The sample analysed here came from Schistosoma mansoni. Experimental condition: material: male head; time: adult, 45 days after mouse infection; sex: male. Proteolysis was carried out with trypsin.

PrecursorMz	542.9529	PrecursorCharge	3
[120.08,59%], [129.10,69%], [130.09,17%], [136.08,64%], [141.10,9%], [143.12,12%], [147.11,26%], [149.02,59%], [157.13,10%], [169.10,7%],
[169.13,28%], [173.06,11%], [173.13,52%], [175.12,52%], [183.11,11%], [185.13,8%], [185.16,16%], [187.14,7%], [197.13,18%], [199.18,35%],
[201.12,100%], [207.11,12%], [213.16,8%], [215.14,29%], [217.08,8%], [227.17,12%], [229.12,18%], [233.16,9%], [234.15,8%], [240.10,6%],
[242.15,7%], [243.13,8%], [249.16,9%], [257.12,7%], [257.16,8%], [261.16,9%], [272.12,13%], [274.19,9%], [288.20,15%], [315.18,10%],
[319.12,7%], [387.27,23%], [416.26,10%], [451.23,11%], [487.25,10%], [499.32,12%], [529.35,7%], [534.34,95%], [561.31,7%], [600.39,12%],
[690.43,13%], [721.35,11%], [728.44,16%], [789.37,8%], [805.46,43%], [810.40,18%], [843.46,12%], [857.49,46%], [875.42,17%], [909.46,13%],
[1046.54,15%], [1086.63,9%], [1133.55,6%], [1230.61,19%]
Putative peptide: TVPVPSHVDYLNASK (confidence 99%)
Mods: none; Molecular formula: C73H115N19O23; Theoretical neutral mass: 1625.8413 Da; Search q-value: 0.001; Protein match: Cytochrome c oxidase subunit 1 (cox1, Q9B8X8); Position in protein: 588-602; Taxon: Schistosoma mansoni; Observed mass: 1625.837 Da; Termini: one end was not made by the enzyme; Residues whose order the peaks leave open: T1-V2, P3-V4, S6-H7, D9-A13
Ions assigned: y1 = 147.11, y2 = 234.15, y7 = 810.40, y8 = 909.46, y10 = 1133.55, y11 = 1230.61, b2 = 201.12, y1-H2O = 129.10, y1-NH3 = 130.09, b2-H2O = 183.11, a2 = 173.13, imm Y = 136.08